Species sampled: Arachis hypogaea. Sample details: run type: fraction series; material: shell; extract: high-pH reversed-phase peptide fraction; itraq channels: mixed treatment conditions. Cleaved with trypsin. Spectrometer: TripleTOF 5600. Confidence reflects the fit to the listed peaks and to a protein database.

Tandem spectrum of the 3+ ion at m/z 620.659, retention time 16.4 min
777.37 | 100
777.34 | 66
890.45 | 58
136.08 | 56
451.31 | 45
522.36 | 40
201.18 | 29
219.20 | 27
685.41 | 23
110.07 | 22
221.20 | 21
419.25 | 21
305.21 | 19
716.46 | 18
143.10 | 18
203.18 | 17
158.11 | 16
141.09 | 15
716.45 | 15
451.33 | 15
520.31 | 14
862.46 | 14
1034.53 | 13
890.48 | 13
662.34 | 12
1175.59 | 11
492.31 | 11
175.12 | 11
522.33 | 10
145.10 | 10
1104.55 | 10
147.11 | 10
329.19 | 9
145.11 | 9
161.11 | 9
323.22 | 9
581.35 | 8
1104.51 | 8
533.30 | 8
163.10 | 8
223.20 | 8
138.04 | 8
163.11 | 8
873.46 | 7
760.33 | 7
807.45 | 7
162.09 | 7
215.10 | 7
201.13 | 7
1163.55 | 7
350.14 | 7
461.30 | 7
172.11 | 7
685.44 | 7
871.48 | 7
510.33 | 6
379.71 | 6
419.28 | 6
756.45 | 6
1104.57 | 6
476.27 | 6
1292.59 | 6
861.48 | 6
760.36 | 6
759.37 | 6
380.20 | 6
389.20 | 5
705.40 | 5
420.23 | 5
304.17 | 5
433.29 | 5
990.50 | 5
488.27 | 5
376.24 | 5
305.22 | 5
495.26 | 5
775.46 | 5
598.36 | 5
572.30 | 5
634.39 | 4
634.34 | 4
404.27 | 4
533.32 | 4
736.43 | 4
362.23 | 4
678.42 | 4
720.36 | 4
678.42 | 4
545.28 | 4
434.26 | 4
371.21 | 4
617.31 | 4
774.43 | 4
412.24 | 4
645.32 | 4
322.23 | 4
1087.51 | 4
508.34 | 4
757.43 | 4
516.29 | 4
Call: (itraq8)-NGGEDLVDAYAK(itraq8)
Est. probability: 99%
Modifications: an iTRAQ 8-plex tag on the N-terminus and an iTRAQ 8-plex tag on K12
Molecular formula: C67[13C]14H130N20[15N]2O27
Calculated monoisotopic mass: 1858.9886 Da
Matched intensity: 33%
Cleavages seen: 10 of 11
From protein: Serine protease EDA2 (Ahy_A09g041871, A0A445BE09)
Measured neutral mass: 1858.955 Da
Peaks accounted for:
ion	m/z
imm Y	136.08
b1	419.25
b2	476.27
y2	522.36
b3	533.30
y7-H2O²⁺	533.32
b4-NH3	645.32
b4	662.34
y3	685.41
y4	756.45
b5-H2O	759.37
b5-NH3	760.33
b5	777.37
y5	871.48
b6	890.45
b8-NH3	1087.51
b8	1104.55
b9	1175.59